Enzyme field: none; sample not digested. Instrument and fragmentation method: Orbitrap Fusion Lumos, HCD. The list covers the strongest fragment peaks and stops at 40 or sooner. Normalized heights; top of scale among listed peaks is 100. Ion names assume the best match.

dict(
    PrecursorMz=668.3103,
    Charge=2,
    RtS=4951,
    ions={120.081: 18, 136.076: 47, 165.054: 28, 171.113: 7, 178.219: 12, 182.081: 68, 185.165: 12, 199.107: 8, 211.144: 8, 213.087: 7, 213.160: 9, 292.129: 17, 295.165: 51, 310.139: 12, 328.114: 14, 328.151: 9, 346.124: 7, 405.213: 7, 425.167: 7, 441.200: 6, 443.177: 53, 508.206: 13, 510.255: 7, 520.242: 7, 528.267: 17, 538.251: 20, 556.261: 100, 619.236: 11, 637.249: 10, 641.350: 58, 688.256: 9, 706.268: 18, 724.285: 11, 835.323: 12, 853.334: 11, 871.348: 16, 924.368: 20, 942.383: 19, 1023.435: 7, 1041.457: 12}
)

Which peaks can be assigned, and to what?
ion	m/z
y1	182.081
y2	295.165
b3	346.124
b5	637.249
b6	724.285
b7	871.348
b8	942.383
b9	1041.457
b2-H2O	213.087
b3-H2O	328.114
b5-H2O	619.236
b6-H2O	706.268
b7-H2O	853.334
b8-H2O	924.368
b9-H2O	1023.435
internal-AV	171.113
internal-VL-CO	185.165
internal-VL	213.160
internal-YQ	292.129
internal-SFAV	405.213
internal-TDYQ	508.206
imm. F	120.081
imm. Y	136.076

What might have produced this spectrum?
ETDYQSFAVLY [0.99]

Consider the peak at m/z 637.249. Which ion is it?
m/z 637.249 represents b5, namely the first 5 residues (ETDYQ), charge 1+.

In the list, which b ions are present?
b3, b5, b6, b7, b8 and b9.

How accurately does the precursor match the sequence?
Theoretical m/z 668.3088; mass error +2.2 ppm.